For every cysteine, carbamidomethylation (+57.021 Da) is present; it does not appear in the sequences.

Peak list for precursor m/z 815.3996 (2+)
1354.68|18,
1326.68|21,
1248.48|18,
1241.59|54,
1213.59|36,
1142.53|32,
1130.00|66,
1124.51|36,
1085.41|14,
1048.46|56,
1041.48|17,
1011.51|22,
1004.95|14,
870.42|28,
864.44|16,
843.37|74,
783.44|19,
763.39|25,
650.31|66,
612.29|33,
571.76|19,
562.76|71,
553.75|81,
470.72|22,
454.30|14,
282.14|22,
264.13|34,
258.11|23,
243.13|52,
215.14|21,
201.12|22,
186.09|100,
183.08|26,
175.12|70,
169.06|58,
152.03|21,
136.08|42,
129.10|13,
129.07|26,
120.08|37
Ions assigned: {"y2-H2O": 129.07, "y3-H2O": 258.11, "b8++": 470.72, "b10-H2O++": 562.76, "b10++": 571.76, "b11-H2O++": 612.29, "b7": 843.37, "b9": 1041.48, "b10-H2O": 1124.51, "b10": 1142.53, "a11": 1213.59, "b11": 1241.59, "a12": 1326.68, "b12": 1354.68}
Suggested sequence: AWRGENEPTTVIEAG
How sure: probable
Modified residues: none
Precursor error: +3.2 ppm
Share of listed intensity explained: 33%
Cleavages seen: 6 of 14
From protein: MARVEL domain-containing protein (CELE_K09G1.1, D9N147)
Neutral mass: 1628.785 Da
Residues whose order the peaks leave open: A1-E7, E13-G15

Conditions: The study's record names Caenorhabditis elegans and Homo sapiens. Digestion protease: trypsin. Spectra from Q Exactive HF, fragmentation method HCD.